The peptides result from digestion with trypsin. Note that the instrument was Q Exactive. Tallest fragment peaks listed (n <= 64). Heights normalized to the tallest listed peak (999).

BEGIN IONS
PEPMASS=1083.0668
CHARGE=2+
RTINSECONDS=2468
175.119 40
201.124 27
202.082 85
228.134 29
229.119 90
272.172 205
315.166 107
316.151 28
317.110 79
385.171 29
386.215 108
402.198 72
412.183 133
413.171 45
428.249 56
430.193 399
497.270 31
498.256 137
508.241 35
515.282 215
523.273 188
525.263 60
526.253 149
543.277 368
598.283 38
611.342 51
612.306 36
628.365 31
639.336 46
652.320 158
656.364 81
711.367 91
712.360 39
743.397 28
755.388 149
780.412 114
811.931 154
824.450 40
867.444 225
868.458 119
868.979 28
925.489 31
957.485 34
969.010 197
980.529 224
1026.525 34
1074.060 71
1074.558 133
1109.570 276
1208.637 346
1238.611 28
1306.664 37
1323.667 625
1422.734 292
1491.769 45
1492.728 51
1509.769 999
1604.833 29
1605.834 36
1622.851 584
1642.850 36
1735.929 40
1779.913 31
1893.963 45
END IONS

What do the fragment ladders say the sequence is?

The neutral mass calculated from the precursor m/z 1083.0668 and charge 2+ is 2164.119 Da.

Take water plus a proton (19.018) as the start and read the y series from the C-terminus:
y1 175.119: +156.101 = R
y2 272.172: +97.053 = P
y3 386.215: +114.043 = N
y4 523.273: +137.058 = H
y5 652.320: +129.047 = E
y6 780.412: +128.092 = K
y7 867.444: +87.032 = S
y8 980.529: +113.085 = L/I
y9 1109.570: +129.041 = E
y10 1208.637: +99.067 = V
y11 1323.667: +115.030 = D
y12 1422.734: +99.067 = V
y13 1509.769: +87.035 = S
y14 1622.851: +113.082 = L/I
y15 1735.929: +113.078 = L/I
Beyond the last y ion, up to the whole peptide (MH+): 429.20 = residues not identified by this step

The b series goes from the N-terminus, and its starting value is a proton (1.007):
b2 229.119: +228.112 = maybe D + L/I, or E + V, or M + P; order not shown
b3 316.151: +87.032 = S
b4 430.193: +114.042 = N
b5 543.277: +113.084 = L/I
b6 656.364: +113.087 = L/I
b7 743.397: +87.033 = S
b9 957.485: +214.088 = maybe D + V; order not shown
b? 1642.850: +685.365 = residues not identified by this step
b? 1779.913: +137.063 = H
b? 1893.963: +114.050 = N
From the final b ion to the whole peptide (MH+ minus water): 253.15 = maybe P + R; order not shown

These steps get as far as [228.112 Da]SNLLSVDVELSKEHNPR, leaving the gaps open. Any L could be I.

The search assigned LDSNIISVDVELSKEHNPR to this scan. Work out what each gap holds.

- LD: calculated 228.111, observed 228.112
The whole peptide comes to 2164.112 Da, against 2164.119 measured.

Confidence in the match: 99%
Ions assigned:
175.119 y1
272.172 y2
386.215 y3
523.273 y4
652.320 y5
780.412 y6
867.444 y7
980.529 y8
1109.570 y9
1208.637 y10
1323.667 y11
1422.734 y12
1509.769 y13
755.388 y13^2+
1622.851 y14
811.931 y14^2+
1735.929 y15
925.489 y16^2+
969.010 y17^2+
1026.525 y18^2+
229.119 b2
316.151 b3
430.193 b4
543.277 b5
656.364 b6
743.397 b7
957.485 b9
1642.850 b15
1779.913 b16
1893.963 b17
1491.769 y13-H2O
1492.728 y13-NH3
1604.833 y14-H2O
1605.834 y14-NH3
412.183 b4-H2O
413.171 b4-NH3
525.263 b5-H2O
526.253 b5-NH3
639.336 b6-NH3
824.450 b8-H2O
201.124 a2
402.198 a4
515.282 a5
628.365 a6
1074.060 parent-H2O^2+
1074.558 parent-NH3^2+
202.082 internal-SN
228.134 internal-NI
315.166 internal-SNI
317.110 internal-DSN
428.249 internal-SNII